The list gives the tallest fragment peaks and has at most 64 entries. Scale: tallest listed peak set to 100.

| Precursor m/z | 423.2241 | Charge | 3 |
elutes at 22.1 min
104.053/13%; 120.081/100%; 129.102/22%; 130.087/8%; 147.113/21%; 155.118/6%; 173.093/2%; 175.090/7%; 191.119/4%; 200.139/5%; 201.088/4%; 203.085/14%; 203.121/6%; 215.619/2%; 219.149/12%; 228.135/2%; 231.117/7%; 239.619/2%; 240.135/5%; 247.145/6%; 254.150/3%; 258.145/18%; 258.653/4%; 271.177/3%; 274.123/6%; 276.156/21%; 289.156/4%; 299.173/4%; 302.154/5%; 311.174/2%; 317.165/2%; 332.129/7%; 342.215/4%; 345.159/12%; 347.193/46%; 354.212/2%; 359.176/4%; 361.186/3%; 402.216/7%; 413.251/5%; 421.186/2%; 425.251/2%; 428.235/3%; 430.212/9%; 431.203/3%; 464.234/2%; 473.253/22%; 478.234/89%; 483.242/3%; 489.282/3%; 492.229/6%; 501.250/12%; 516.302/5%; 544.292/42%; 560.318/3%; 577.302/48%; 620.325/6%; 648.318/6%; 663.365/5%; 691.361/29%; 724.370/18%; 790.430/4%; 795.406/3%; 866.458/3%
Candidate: AKAMAAFVMAEK
Estimated confidence: 99%
Also possible: nothing close
Mods: none
Molecular formula: C56H94N14O15S2
Calculated monoisotopic mass: 1266.6465 Da
Precursor error: +3.2 ppm
Protein match: F420-dependent methylenetetrahydromethanopterin dehydrogenase (mtd, Q6M099)
Protein positions: 195-206
Assignments: y1 (147.113) | y2 (276.156) | y3 (347.193) | y4 (478.234) | y4^2 (239.619) | y5 (577.302) | y5^2 (289.156) | y6 (724.370) | y7 (795.406) | b2 (200.139) | b3 (271.177) | b4 (402.216) | b5 (473.253) | b6 (544.292) | b7 (691.361) | b8 (790.430) | y1-H2O (129.102) | y1-NH3 (130.087) | y2-H2O (258.145) | b3-NH3 (254.150) | a7 (663.365) | internal AE-CO (173.093) | internal AM-CO (175.090) | internal AE (201.088) | internal AM (203.085) | internal VM-CO (203.121) | internal FV-CO (219.149) | internal VM (231.117) | internal FV (247.145) | internal AMA (274.123) | internal VMA (302.154) | internal MAE (332.129) | internal AMAA (345.159) | imm(M) (104.053) | imm(F) (120.081)

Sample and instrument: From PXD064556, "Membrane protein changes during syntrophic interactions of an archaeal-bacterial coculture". The study covers Nitratidesulfovibrio vulgaris str. Hildenborough and Methanococcus maripaludis S2. Sample details: treatment: monoculture; material: whole cells; medium: CCMA medium, anaerobic, 37 °C; time: stationary phase. enzyme=trypsin. Mass spectrometer: Orbitrap Exploris 480. Fragmentation method: HCD.